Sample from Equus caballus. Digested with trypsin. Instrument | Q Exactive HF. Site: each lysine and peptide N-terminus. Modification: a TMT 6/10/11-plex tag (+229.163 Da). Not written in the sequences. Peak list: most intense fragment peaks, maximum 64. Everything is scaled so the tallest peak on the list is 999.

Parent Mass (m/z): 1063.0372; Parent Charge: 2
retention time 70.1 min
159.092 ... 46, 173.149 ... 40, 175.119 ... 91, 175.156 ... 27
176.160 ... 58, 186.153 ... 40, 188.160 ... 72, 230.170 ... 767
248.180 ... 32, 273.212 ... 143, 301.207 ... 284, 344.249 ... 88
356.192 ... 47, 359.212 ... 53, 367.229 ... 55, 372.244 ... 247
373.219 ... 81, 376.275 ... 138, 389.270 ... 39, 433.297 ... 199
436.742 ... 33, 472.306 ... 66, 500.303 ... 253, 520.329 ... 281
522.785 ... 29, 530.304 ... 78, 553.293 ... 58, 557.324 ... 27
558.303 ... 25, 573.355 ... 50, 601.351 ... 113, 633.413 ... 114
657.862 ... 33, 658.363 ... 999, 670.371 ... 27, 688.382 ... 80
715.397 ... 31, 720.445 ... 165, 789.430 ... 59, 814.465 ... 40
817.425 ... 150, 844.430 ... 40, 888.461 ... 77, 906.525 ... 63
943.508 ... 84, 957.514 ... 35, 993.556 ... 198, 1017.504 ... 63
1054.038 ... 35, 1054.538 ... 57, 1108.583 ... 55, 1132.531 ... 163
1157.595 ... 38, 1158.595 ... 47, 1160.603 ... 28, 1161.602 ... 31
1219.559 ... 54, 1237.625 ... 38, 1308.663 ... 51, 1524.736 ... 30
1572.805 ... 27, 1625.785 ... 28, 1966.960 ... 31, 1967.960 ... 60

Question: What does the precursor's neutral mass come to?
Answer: A neutral mass of 2124.060 Da follows from (m/z − 1.00728) × 2.

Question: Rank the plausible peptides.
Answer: AAQTSEAEDSWSLSGK (secure, 99%)

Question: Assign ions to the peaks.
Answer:
imm. W 159.09
whole tag 230.17
a1+ 273.21
b1+ 301.21
a2+ 344.25
b2+ 372.24
y1+ 376.28
y2+ 433.30
a3+ 472.31
b3+ 500.30
y3+ 520.33
a4+ 573.36
b4+ 601.35
y4+ 633.41
b5-H2O+ 670.37
b5+ 688.38
y5+ 720.45
a6+ 789.43
b6+ 817.43
b7+ 888.46
y6+ 906.53
y7+ 993.56
b8+ 1017.50
p-H2O++ 1054.04
p-NH3++ 1054.54
y8+ 1108.58
b9+ 1132.53
b10+ 1219.56
y9+ 1237.63
y10+ 1308.66
y12+ 1524.74
y13+ 1625.79

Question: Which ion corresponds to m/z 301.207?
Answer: The ion b1+ gives the peak at m/z 301.207; it corresponds to the first residue (A), charge 1+.